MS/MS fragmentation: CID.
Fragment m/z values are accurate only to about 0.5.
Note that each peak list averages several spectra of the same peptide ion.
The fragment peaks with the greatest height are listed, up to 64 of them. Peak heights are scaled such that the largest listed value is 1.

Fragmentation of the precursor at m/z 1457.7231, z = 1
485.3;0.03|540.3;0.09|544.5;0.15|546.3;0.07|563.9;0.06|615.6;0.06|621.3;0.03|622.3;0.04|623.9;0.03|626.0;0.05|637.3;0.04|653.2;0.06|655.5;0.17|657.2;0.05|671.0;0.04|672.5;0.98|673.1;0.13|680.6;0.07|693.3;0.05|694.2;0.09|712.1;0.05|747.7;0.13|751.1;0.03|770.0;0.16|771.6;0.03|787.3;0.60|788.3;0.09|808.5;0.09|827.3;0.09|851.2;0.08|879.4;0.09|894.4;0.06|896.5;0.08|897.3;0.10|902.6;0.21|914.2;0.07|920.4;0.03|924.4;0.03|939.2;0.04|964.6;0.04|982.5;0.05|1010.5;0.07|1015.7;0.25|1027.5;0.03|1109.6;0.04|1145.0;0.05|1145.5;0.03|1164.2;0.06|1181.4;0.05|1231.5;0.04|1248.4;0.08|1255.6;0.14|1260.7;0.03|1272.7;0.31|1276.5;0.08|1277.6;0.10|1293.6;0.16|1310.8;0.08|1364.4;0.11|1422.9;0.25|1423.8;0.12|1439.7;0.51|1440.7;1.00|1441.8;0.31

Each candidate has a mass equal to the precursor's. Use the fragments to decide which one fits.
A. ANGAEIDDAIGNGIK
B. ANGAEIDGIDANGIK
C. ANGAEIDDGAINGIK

Candidate C. How many b and y ions match? 8 for A, 7 for B and 11 for C.

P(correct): 0.99
Peak labels: y5 = 544.5; y7-NH3 = 655.5; y7 = 672.5; b10-H2O = 896.5; y9 = 902.6; y10 = 1015.7; y13 = 1272.7; b14-H2O = 1293.6; parent-H2O = 1439.7; parent-NH3 = 1440.7